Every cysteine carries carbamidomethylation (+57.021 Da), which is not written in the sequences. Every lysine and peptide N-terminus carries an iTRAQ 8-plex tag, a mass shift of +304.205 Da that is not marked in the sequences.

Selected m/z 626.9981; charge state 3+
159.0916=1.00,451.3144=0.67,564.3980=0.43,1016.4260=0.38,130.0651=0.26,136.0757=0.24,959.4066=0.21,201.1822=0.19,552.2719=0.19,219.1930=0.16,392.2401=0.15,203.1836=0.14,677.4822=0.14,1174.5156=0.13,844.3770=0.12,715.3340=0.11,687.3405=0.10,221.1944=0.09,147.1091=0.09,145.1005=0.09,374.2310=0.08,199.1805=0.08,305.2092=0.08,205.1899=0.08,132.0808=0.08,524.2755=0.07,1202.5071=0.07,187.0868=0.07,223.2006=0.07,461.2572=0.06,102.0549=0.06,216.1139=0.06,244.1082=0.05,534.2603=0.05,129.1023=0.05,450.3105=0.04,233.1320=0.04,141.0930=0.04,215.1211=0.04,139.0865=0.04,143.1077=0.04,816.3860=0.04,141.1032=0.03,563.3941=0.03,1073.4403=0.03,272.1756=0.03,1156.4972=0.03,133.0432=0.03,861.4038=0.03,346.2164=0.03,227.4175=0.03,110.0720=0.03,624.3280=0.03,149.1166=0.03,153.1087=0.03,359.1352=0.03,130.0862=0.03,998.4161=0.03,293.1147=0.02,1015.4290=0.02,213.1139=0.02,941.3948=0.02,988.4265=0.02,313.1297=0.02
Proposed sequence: SCYEDGWLIK
ID confidence: almost certain, 99%
Alternatives: none found
Modifications: only the fixed ones | Chemical formula: C71[13C]14H131N19[15N]2O24S | Calculated mass: 1877.9807 Da | Mass error: -4.4 ppm | Observed mass: 1877.972 Da | Order not fixed by the main ion series: none
Marked peaks: y1 +K = 451.3144, y2 +I = 564.3980, y3 +L = 677.4822, b1 +S = 392.2401, b2 +C = 552.2719, b3 +Y = 715.3340, b4 +E = 844.3770, b5 +D = 959.4066, b6 +G = 1016.4260, b7 +W = 1202.5071, b2-H2O = 534.2603, b5-H2O = 941.3948, b6-H2O = 998.4161, a2 = 524.2755, a3 = 687.3405, a4 = 816.3860, a6 = 988.4265, internal GW-CO = 216.1139, internal GW = 244.1082, internal DGW = 359.1352, imm(E) = 102.0549, imm(C(cam)) = 133.0432, imm(Y) = 136.0757, imm(W) = 159.0916, intact tag = 305.2092

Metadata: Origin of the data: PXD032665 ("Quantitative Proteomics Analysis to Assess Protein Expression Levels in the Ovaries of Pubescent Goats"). The sample originates from Capra hircus. Experimental condition: strain: Anhui white goat; material: ovary; itraq mix: prepubertal and pubertal ovaries. Peptides were generated by digestion with trypsin. Acquisition instrument: Q Exactive HF.